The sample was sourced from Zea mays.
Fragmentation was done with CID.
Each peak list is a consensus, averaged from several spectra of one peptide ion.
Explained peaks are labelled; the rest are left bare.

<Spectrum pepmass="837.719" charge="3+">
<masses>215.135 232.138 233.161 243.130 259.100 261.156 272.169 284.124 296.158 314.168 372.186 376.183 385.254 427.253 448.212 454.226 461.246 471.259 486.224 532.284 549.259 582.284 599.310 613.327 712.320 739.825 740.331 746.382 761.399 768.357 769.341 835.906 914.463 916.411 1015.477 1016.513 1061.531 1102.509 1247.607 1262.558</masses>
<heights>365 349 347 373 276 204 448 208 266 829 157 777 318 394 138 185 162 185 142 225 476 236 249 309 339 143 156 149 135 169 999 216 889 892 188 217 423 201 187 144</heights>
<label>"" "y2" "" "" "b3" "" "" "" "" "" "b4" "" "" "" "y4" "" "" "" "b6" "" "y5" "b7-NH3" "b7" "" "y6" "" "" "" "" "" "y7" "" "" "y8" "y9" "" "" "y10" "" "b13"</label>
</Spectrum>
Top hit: NSGLGGISFDEGQFSVFGYTTDGR [very high]
Theoretical neutral mass: 2510.1350 Da; Share of listed intensity explained: 37%